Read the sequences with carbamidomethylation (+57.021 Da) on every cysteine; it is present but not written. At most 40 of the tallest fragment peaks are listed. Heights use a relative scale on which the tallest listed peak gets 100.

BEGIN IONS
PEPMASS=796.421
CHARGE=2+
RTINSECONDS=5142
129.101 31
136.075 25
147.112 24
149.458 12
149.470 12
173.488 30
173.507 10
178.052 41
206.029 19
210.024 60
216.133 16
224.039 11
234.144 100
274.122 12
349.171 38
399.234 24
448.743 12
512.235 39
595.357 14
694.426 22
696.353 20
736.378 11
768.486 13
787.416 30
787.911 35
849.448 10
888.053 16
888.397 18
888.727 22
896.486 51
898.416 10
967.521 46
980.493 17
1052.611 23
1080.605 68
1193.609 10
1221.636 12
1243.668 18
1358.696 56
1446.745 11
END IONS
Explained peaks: {"234.14": "y2+", "1080.61": "b10+", "1358.70": "b12+", "896.49": "b8+", "967.52": "b9+", "512.24": "y4+", "349.17": "y3+", "787.91": "prec-NH3++", "129.10": "y1-H2O+", "787.42": "prec-H2O++", "136.08": "Imm-Y", "147.11": "y1+", "399.23": "b3+", "1052.61": "a10+", "694.43": "b6+", "696.35": "y6+", "1243.67": "b11+", "216.13": "y2-H2O+", "595.36": "b5+", "448.74": "b8++", "898.42": "y8+", "1193.61": "y11+"}
Possible sequences:
  RLEPVVSDAIYDSK: secure, 99%
Mods: none; Share of listed intensity explained: 68%; Cleavages seen: 9 of 13; Protein match: Nuclear factor NF-kappa-B p105 subunit (Nfkb1, P25799); Residues: 228-241

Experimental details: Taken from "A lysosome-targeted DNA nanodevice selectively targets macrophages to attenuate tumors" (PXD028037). Species of origin: Mus musculus. Proteins were cut into peptides with trypsin. Run on Orbitrap Fusion Lumos, fragmented with HCD.